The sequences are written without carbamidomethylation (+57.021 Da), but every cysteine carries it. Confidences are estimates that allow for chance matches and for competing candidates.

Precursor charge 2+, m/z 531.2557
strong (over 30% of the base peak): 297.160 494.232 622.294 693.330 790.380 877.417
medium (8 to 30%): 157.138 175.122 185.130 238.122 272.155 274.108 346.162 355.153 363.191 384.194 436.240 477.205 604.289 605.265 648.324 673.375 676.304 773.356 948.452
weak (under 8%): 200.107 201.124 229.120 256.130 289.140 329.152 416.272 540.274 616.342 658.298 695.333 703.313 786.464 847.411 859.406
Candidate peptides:
* LASPAQMGMR | 0.99
Mods: none
Chemical formula: C43H76N14O13S2
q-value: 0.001
Neutral mass: 1060.497 Da
Peak assignments: 693.330: y6; 790.380: y7; 622.294: y5; 494.232: y4; 877.417: y8; 297.160: internal PAQ; 605.265: y5-17; 363.191: y3; 948.452: y9; 185.130: b2; 238.122: internal ASP-18; 175.122: y1; 477.205: y4-17; 346.162: y3-17; 773.356: y7-17; 384.194: internal SPAQ; 157.138: a2; 676.304: y6-17; 256.130: internal ASP; 289.140: y2-17; 200.107: internal AQ; 859.406: y8-18

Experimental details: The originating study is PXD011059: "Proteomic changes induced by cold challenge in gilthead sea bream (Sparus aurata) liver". Derived from Sparus aurata. The study examines how liver protein abundance in juvenile gilthead sea bream changes when water temperature drops, mimicking winter conditions. Fish in recirculating aquaculture tanks were cooled from 18 °C to 11 °C over 4 weeks, then held at 11 °C for 4 more weeks. Livers were sampled at the start (t0), end of cooling (t1) and end of cold maintenance (t2), pooled in three pools of three fish per time point, and analysed by label-free shotgun proteomics with two technical replicates. Experimental condition: material: liver (pool of three fish); time: t0 (start, 18 °C); medium: experimental feed formulation; setting: recirculating aquaculture system tanks; extract: urea/thiourea/CHAPS protein extract, filter-aided tryptic digest. Protease: trypsin. Data were collected on Q-Tof Ultima.